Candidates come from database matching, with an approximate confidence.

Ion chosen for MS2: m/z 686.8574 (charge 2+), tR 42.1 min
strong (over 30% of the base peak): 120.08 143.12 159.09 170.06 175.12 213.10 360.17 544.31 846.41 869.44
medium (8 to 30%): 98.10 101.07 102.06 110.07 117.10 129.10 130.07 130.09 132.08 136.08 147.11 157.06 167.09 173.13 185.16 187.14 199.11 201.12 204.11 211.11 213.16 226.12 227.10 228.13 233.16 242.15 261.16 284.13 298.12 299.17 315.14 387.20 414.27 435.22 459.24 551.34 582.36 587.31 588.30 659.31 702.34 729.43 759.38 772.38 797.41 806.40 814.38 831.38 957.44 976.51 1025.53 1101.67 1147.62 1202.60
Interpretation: [Carbamidomethyl]-IPEGLFDPSNVK
ID confidence: weak
What each peak is:
Imm-E: 102.06
Imm-F: 120.08
y1-H2O+: 129.10
y1-NH3+: 130.09
a1+: 143.12
y1+: 147.11
y5+: 544.31
y7+: 806.40
y9+: 976.51
y11+: 1202.60

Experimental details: Sample species: Homo sapiens. Recorded for this sample: strain: HEK293T; material: cells; treatment: paclitaxel (mitotic arrest); time: mitosis; medium: DMEM with 10% fetal bovine serum; extract: anti-FLAG immunoprecipitation, in-gel digest. Proteins were subjected to digestion with trypsin. Spectra from Q Exactive HF, fragmentation method HCD.